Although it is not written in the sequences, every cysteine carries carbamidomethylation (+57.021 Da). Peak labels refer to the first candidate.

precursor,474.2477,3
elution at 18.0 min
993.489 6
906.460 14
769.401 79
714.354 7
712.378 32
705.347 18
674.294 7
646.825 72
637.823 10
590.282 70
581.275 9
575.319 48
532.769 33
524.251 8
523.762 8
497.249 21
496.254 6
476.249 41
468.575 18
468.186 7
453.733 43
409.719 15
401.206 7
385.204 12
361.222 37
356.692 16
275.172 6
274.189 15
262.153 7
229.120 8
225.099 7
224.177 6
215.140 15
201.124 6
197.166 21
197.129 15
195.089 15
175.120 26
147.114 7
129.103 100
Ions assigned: y1 at 175.120, y2 at 262.153, y3 at 361.222, y4 at 476.249, y5 at 575.319, y6 at 712.378, y6++ at 356.692, y7 at 769.401, y7++ at 385.204, y8 at 906.460, y8++ at 453.733, y9 at 993.489, y9++ at 497.249, y10++ at 532.769, y11++ at 590.282, y12++ at 646.825, y10-H2O++ at 523.762, y10-NH3++ at 524.251, y11-H2O++ at 581.275, y12-H2O++ at 637.823, b2-H2O at 224.177, p-NH3+++ at 468.575, internal HG at 195.089, internal LD-CO at 201.124, internal SH at 225.099, internal LD at 229.120, internal VDVS at 401.206
ID: KLDASHGHVDVSR, probability 99%
PTMs: none; Elemental formula: C59H97N21O20; Monoisotopic mass: 1419.7219 Da; Precursor mass error: -0.4 ppm; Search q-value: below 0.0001; Source protein: Protein 4.1 homolog isoform X1 (LOC113494423, A0A7E5VJS5); Position in protein: 786-798; Organism: Trichoplusia ni; Precursor neutral mass: 1419.721 Da; Order not fixed by the main ion series: none

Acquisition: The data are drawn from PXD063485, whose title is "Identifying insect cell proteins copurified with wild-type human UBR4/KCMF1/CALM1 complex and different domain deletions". Origin (species): Trichoplusia ni. The proteins had been digested by trypsin. Fragmentation by HCD; spectra measured on Orbitrap Exploris 480.